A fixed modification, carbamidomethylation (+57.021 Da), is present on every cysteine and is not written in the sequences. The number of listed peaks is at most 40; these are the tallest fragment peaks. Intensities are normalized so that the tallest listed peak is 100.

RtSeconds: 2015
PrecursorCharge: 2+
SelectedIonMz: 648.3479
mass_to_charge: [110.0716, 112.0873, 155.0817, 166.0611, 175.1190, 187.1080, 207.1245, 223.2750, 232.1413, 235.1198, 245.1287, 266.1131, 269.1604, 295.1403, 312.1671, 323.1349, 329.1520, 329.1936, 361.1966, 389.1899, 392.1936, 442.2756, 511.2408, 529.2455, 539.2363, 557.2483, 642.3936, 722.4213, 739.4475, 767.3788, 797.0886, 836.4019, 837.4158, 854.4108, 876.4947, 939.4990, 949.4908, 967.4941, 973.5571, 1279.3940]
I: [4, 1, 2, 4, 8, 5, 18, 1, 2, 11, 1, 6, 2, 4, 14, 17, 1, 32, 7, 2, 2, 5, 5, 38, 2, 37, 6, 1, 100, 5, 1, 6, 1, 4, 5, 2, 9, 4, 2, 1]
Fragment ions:
mz,ion
175.1190,y1 +R
232.1413,y2 +G
329.1936,y3 +P
442.2756,y4 +I
642.3936,y6 +LS
739.4475,y7 +P
876.4947,y8 +H
973.5571,y9 +P
266.1131,b3 +[-17.0265]-QGP
323.1349,b4 +G
557.2483,b6 +PH
767.3788,b8 +PL
854.4108,b9 +S
967.4941,b10 +I
312.1671,y3-NH3
722.4213,y7-NH3
539.2363,b6-H2O
836.4019,b9-H2O
949.4908,b10-H2O
295.1403,a4
939.4990,a10
155.0817,internal GP
207.1245,internal PH-CO
235.1198,internal PH
389.1899,internal PGPH
110.0716,immonium H
112.0873,immonium R-NH3
Proposed peptide: [-17.0265]-QGPGPHPLSIPGR
Estimated probability: 0.99
Modifications: cyclisation to pyroglutamate on the N-terminus
Formula: C58H90N18O16
Monoisotopic mass: 1294.6782 Da
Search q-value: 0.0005
Source protein: K Homology domain-containing protein (SMACR_06322, A0A8S9A2Y0)
Residues: 125-137
Taxon: Sordaria macrospora
Neutral mass: 1294.681 Da
Order taken from the database: Q1-P3

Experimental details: The origin of the sample is Sordaria macrospora. The sample: genotype: wild type; medium: SWG medium. Digestion enzyme: trypsin. Run on Q Exactive HF, fragmented with HCD.